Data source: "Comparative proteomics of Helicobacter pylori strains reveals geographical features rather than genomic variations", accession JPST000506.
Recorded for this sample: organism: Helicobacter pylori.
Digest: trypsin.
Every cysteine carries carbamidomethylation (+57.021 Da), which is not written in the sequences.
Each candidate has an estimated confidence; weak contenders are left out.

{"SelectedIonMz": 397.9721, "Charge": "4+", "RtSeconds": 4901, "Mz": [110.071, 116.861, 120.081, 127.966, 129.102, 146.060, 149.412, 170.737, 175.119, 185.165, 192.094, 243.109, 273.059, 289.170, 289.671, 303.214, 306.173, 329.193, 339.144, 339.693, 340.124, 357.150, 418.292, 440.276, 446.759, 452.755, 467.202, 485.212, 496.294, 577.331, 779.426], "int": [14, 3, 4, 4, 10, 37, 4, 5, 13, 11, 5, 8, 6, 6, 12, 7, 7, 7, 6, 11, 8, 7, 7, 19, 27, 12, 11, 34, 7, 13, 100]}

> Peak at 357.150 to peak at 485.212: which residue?
The gap is 128.062, which matches glutamine (Q), residue mass 128.059.

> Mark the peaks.
  175.12 y1
  303.21 y2
  440.28 y3
  577.33 y4
  289.17 y4 2+
  339.69 y5 2+
  779.43 y6
  446.76 y7 2+
  496.29 y8 2+
  243.11 b2
  357.15 b3
  485.21 b4
  339.14 b3-H2O
  340.12 b3-NH3
  467.20 b4-H2O
  110.07 H immonium

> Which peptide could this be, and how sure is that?
1. QNNQIVITTHHKR (0.99)

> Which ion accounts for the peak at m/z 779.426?
m/z 779.426 represents y6, namely the last 6 residues (TTHHKR), charge 1+.

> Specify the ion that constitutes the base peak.
What appears at m/z 779.426 is y6, namely the last 6 residues (TTHHKR), charge 1+.

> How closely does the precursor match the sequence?
By calculation the m/z is 397.9721, which means an error of 0.0 ppm.